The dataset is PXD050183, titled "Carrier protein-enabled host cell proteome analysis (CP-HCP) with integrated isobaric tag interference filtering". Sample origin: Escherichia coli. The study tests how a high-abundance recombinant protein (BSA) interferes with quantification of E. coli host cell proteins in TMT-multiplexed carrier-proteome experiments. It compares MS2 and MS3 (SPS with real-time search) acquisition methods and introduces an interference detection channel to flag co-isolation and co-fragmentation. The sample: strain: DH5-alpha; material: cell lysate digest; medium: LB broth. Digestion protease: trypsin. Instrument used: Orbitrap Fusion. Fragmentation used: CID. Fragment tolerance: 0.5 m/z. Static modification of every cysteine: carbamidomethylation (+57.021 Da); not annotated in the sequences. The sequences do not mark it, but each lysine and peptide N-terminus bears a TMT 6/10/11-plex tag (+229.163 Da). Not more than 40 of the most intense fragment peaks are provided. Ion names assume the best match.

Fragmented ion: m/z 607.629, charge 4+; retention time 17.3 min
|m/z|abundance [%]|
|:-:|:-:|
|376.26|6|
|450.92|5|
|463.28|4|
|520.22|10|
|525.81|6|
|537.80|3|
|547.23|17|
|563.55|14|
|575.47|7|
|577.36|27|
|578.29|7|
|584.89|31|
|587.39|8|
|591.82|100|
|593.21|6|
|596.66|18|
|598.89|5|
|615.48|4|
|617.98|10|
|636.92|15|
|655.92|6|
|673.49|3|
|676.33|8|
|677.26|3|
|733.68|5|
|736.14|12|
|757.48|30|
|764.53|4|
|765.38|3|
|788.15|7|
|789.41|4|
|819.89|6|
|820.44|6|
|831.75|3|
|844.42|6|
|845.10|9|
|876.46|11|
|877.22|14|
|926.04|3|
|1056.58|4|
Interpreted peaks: 584.89 b12^3; 577.36 y4; 547.23 b11^3 or y14-H2O^3; 636.92 b14^3; 876.46 b12^2; 617.98 b13^3; 520.22 y3; 676.33 y5; 578.29 y4 isotope; 376.26 y1; 450.92 b4^2; 764.53 y13^2; 789.41 y6; 463.28 y2; 926.04 b13^2; 677.26 y5 isotope
ID: ALKEPARPM[Oxidation]VAIVGGSK, 90%
Formula: C100[13C]12H194N25[15N]3O28S
Theoretical neutral mass: 2426.4652 Da
Share of listed intensity explained: 37%
Bond coverage: 7 of 16
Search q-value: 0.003
Species: Escherichia coli
Measured neutral mass: 2426.487 Da
Residues whose order the peaks leave open: A1-E4, P5-A11